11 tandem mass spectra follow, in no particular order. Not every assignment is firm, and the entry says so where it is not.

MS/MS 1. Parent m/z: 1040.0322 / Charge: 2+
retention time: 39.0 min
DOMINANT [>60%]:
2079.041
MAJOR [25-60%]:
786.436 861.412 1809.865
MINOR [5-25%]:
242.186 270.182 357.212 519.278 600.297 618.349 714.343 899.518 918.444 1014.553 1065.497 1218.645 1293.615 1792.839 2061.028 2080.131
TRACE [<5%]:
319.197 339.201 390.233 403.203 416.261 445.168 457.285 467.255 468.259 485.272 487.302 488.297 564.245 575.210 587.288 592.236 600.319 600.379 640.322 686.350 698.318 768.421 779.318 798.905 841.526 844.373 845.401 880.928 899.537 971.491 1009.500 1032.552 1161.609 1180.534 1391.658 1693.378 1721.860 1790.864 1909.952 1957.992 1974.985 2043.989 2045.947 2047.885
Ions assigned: 2079.041 prec, 786.436 y8, 861.412 b7, 1809.865 y17, 519.278 y5, 714.343 b6, 1014.553 y10, 899.518 y9, 1218.645 y12, 600.297 b5, 918.444 b8, 618.349 y6, 1065.497 b9, 357.212 b3, 242.186 a2, 270.182 b2, 1293.615 b11, 1792.839 y17-NH3, 1161.609 y11, 390.233 y4, 485.272 b4, 445.168 internal SQDN, 686.350 a6, 768.421 y8-H2O, 319.197 y3, 467.255 b4-H2O, 1180.534 b10, 844.373 b7-NH3, 339.201 b3-H2O
Peptide: (cam)-LVSQDNFGFDLPAVEAATK 0.70

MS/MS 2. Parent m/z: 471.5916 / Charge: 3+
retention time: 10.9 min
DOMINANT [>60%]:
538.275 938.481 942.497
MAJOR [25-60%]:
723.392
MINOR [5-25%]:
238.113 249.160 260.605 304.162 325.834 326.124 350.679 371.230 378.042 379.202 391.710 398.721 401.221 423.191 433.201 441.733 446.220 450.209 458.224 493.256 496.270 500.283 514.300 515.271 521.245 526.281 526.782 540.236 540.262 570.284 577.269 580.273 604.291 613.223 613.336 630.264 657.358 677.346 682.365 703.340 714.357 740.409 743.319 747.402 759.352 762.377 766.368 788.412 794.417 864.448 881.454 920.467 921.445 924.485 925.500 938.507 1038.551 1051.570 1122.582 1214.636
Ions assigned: 938.481 y9, 538.275 y4, 723.392 y6, 1214.636 y11, 526.281 y10^2, 514.300 b5-H2O, 1051.570 y10, 921.445 y9-NH3, 794.417 y7, 920.467 y9-H2O, 657.358 y12^2, 881.454 y8, 747.402 b8, 521.245 y4-NH3, 304.162 y2, 864.448 y8-NH3
Peptide: VVYIGSAGKPHER 0.99
Mods: none
Error: -3.0 ppm
Share of listed intensity explained: 41%
From protein: Probable ATP-dependent RNA helicase DDX23 (Ddx23, D3Z0M9)
Protein's organism: Mus musculus

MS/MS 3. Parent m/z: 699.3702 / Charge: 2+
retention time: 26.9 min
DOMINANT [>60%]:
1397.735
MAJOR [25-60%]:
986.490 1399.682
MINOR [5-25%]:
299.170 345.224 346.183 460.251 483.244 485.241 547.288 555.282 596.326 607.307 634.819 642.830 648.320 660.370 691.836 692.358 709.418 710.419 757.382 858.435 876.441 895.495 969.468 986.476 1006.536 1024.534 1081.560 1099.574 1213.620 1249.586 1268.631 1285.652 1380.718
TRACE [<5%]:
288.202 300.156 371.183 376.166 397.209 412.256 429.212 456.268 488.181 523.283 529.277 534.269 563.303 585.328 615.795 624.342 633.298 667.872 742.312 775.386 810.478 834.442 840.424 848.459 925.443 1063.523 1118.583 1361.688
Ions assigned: none made
Peptide: no reliable match

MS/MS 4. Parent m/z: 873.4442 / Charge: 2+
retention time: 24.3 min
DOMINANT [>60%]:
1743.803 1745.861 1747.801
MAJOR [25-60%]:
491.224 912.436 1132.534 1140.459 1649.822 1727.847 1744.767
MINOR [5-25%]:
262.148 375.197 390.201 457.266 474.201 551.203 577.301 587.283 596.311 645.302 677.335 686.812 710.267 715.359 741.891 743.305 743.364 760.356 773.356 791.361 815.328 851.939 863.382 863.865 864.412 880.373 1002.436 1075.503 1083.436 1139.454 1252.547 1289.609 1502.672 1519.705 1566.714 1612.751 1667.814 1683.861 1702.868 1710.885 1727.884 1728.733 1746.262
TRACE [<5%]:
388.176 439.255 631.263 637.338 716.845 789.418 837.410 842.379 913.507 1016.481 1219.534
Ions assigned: 1745.861 prec, 1132.534 y10, 912.436 y8, 1519.705 y13, 760.356 y13^2, 677.335 b12-H2O^2, 457.266 b4, 1075.503 y9, 645.302 y11^2, 375.197 y3, 1289.609 y11, 1502.672 y13-NH3, 577.301 y5, 439.255 b4-H2O
Peptide: ILTER(cit)GYSFTTTAER 0.40

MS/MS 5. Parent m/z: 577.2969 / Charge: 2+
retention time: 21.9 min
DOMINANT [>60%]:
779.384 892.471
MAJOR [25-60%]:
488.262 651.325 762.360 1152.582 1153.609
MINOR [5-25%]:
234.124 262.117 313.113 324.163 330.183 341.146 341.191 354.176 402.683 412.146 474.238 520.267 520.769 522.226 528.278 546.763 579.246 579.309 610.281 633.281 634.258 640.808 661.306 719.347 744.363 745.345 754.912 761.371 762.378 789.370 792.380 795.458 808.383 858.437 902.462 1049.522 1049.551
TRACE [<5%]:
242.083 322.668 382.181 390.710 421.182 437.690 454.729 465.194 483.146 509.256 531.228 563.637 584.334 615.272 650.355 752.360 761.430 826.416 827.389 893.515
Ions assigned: 892.471 y6, 779.384 y5, 762.360 y5-NH3, 651.325 y4, 488.262 y3, 341.191 y2, 234.124 a2, 633.281 internal QYFH(cam), 520.267 y7^2, 262.117 b2, 324.163 y2-NH3
Peptide: NFIQYFH(cam)K 0.70

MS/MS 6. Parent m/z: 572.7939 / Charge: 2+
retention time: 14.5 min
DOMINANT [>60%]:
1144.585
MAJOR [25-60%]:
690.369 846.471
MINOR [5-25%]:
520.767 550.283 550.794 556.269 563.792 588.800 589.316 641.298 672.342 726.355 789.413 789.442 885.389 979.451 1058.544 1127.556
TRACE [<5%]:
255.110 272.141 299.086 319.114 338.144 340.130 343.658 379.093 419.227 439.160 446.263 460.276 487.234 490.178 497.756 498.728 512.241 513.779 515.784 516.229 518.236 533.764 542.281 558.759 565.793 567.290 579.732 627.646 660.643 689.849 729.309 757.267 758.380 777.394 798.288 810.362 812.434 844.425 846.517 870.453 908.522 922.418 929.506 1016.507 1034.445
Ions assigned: 1144.585 prec, 846.471 y8, 690.369 y6, 789.442 y7, 563.792 prec-H2O^2, 885.389 b9, 556.269 b6, 589.316 y5, 460.276 y4, 515.784 y10^2, 929.506 y9, 338.144 b4-H2O
Peptide: NTT(-h2o)GVTEEALK 0.60; or NT(-h2o)TGVTEEALK 0.30
From protein: Spectrin alpha chain, non-erythrocytic 1 (Sptan1, P16546)
Protein's organism: Mus musculus

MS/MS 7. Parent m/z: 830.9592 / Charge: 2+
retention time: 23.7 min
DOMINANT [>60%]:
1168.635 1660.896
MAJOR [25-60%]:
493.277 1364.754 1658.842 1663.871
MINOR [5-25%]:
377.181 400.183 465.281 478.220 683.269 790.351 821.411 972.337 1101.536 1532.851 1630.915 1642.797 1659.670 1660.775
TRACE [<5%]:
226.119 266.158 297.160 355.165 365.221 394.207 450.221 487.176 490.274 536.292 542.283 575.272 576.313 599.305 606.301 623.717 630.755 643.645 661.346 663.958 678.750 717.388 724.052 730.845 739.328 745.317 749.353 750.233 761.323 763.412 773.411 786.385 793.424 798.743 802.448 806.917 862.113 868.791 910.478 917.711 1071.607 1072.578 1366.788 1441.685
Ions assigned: 1660.896 prec, 1168.635 y11, 493.277 b5, 1364.754 y13, 1532.851 y15, 465.281 a5, 226.119 b2, 717.388 y6, 297.160 b3, 365.221 internal PAPV, 576.313 y11-NH3^2, 394.207 b4, 536.292 y10^2, 599.305 y5-NH3
Peptide: (cam)-APAPVPPGTVTQVDVR 0.40

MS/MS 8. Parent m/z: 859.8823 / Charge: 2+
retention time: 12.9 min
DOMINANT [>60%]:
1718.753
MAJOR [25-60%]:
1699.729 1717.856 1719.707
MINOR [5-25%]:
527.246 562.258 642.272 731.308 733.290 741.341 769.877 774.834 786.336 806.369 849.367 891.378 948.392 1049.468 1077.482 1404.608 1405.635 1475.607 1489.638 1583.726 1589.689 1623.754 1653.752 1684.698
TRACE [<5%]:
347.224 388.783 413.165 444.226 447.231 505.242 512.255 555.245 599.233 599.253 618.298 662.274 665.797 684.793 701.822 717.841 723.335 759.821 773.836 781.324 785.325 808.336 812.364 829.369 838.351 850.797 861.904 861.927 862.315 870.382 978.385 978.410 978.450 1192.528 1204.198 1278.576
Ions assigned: 1718.753 prec, 1489.638 y14, 849.367 y8, 527.246 b6, 741.341 b8, 642.272 b7, 1077.482 y10, 562.258 y5, 773.836 y15^2, 447.231 y4, 978.410 y9, 723.335 b8-H2O, 870.382 b9
Peptide: ATGPEADVEGTEDGSQR 0.99
Mods: none
Error: +6.4 ppm
Share of listed intensity explained: 37%
From protein: Angiopoietin-related protein 2 (Angptl2, Q9R045)
Protein's organism: Mus musculus

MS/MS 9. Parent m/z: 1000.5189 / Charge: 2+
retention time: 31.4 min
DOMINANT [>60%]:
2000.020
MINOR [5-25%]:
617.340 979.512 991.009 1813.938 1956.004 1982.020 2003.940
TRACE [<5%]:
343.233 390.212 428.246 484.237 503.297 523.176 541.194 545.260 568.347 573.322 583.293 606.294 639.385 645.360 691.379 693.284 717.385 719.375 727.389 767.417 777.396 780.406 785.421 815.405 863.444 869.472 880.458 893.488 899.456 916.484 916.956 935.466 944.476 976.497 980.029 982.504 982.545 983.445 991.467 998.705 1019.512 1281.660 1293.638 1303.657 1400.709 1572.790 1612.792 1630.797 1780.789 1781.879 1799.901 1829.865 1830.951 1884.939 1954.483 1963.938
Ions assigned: 2000.020 prec, 617.340 y6, 780.406 y7, 1799.901 y18, 719.375 b8, 390.212 y4, 691.379 a8, 503.297 y5, 893.488 y8, 1281.660 y12, 1572.790 y15, 935.466 y19-NH3^2, 815.405 y16^2, 1612.792 y16-NH3, 863.444 y17-NH3^2
Peptide: ISGIGSGFGSR(cit)SLYNLGGTR 0.40

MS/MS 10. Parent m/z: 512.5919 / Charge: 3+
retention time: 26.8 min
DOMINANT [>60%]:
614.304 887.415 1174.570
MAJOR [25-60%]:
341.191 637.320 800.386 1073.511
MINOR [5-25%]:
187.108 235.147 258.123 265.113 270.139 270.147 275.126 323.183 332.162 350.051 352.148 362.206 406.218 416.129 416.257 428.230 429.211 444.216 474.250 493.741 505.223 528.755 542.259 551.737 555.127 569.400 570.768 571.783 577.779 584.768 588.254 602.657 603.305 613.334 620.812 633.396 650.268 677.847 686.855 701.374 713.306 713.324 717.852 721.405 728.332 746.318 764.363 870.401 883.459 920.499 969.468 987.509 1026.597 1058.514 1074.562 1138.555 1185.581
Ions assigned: 887.415 y6, 1174.570 y9, 614.304 y4, 800.386 y5, 637.320 y10^2, 1073.511 y8, 341.191 y2, 493.741 y7^2, 323.183 y2-H2O, 235.147 a2, 870.401 y6-NH3, 444.216 y6^2, 428.230 y3, 362.206 b3, 677.847 y11-H2O^2, 969.468 y7-NH3, 686.855 y11^2, 528.755 y8-NH3^2, 187.108 internal SV
Peptide: YVVTSVSWWSH(cam)K 0.60; or YVVTSVSWWSHK(cam) 0.10

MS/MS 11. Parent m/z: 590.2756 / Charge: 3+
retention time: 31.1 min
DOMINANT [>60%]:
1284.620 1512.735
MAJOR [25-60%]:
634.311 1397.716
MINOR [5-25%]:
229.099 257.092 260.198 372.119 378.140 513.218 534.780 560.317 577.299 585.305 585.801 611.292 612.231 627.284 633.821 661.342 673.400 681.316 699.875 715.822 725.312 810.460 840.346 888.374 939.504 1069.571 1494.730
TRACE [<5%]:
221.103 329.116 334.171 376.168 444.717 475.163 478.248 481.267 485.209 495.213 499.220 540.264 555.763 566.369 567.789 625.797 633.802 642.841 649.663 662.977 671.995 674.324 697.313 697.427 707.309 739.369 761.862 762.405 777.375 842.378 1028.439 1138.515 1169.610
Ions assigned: 1284.620 y10, 1512.735 y12, 1397.716 y11, 634.311 y10-NH3^2, 673.400 y5, 810.460 y6, 939.504 y7, 534.780 y8^2, 229.099 a2, 1494.730 y12-H2O, 372.119 b3, 560.317 y4, 585.305 y9^2, 257.092 b2, 260.198 y2, 633.802 y10-H2O^2, 485.209 b4, 1169.610 y9, 475.163 internal DTEE
Peptide: C(pyrocam)IDLDTEEHIYHLK 0.75

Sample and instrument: The sample was obtained from Mus musculus. Sample conditions: material: bone marrow myeloma cells; treatment: immunoprecipitation with anti-YBX1 antibody; extract: YBX1 immunoprecipitate, in-gel trypsin digest. The proteins had been digested by trypsin. The fragmentation method was CID, and the measurements were made on Q Exactive HF.